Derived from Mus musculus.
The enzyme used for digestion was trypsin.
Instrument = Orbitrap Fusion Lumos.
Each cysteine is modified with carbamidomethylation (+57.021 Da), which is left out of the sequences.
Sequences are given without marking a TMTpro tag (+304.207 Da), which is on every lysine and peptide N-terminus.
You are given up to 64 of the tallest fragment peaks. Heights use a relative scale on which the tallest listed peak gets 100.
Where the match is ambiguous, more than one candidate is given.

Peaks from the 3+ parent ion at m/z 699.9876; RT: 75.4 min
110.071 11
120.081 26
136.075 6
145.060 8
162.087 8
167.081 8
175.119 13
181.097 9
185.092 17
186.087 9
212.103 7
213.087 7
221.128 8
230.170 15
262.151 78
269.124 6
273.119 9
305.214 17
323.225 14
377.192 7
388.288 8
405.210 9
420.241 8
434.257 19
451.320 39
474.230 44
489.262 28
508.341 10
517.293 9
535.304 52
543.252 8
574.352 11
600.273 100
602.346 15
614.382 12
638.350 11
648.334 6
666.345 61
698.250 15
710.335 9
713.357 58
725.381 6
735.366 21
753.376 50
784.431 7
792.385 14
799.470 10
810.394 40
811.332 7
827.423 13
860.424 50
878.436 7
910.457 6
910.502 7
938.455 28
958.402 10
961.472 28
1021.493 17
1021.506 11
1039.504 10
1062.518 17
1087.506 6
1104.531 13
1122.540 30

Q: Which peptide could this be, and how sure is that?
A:
* ETMSGQTTFLGS[+79.9663]PDSR, confident, 99%

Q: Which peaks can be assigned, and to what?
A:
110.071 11 n/a
120.081 26 imm F
136.075 6 n/a
145.060 8 internal SG
162.087 8 n/a
167.081 8 n/a
175.119 13 y1+
181.097 9 n/a
185.092 17 internal PD-CO
186.087 9 internal GQ
212.103 7 n/a
213.087 7 internal PD
221.128 8 n/a
230.170 15 n/a
262.151 78 y2+
269.124 6 n/a
273.119 9 internal SGQ
305.214 17 intact tag
323.225 14 n/a
377.192 7 n/a
388.288 8 n/a
405.210 9 n/a
420.241 8 n/a
434.257 19 b1+
451.320 39 n/a
474.230 44 y4+
489.262 28 n/a
508.341 10 n/a
517.293 9 b2-H2O+
535.304 52 b2+
543.252 8 y5-H3PO4+
574.352 11 n/a
600.273 100 y6-H3PO4+
602.346 15 n/a
614.382 12 n/a
638.350 11 a3+
648.334 6 b3-H2O+
666.345 61 b3+
698.250 15 y6+
710.335 9 n/a
713.357 58 y7-H3PO4+
725.381 6 a4+
735.366 21 b4-H2O+
753.376 50 b4+
784.431 7 n/a
792.385 14 b5-H2O+
799.470 10 n/a
810.394 40 b5+
811.332 7 y7+
827.423 13 n/a
860.424 50 y8-H3PO4+
878.436 7 n/a
910.457 6 a6+
910.502 7 n/a
938.455 28 b6+
958.402 10 y8+
961.472 28 y9-H3PO4+
1021.493 17 b7-H2O+
1021.506 11 n/a
1039.504 10 b7+
1062.518 17 y10-H3PO4+
1087.506 6 n/a
1104.531 13 n/a
1122.540 30 b8-H2O+